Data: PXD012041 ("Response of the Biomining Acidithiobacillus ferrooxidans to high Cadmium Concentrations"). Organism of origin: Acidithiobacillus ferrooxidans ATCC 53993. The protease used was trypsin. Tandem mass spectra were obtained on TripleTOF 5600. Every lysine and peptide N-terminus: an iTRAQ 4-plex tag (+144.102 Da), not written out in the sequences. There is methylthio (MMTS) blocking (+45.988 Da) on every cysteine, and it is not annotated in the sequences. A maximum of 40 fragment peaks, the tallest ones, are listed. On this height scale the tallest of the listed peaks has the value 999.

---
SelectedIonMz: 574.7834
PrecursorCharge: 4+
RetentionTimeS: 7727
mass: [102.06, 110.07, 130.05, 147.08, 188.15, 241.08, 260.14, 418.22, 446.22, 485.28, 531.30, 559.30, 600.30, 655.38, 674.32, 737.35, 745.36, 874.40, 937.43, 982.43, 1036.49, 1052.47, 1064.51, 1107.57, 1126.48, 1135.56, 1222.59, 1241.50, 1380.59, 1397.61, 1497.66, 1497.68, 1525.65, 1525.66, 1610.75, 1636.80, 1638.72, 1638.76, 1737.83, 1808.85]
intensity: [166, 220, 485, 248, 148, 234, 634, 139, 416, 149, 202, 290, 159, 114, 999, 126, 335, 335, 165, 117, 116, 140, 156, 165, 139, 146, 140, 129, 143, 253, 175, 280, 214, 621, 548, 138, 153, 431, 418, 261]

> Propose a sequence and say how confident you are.
DWLDAEHDDRQIVAVLEQ
Match probability: 0.99

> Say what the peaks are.
102.06 immonium E, 110.07 immonium H, 130.05 y1-NH3, 147.08 y1, 260.14 b1, 418.22 a2, 446.22 b2, 531.30 a3, 559.30 b3, 674.32 b4, 745.36 b5, 874.40 b6, 1126.48 b8, 1241.50 b9, 1380.59 b10-NH3, 1397.61 b10, 1497.68 a11, 1525.66 b11, 1638.76 b12, 1737.83 b13, 1808.85 b14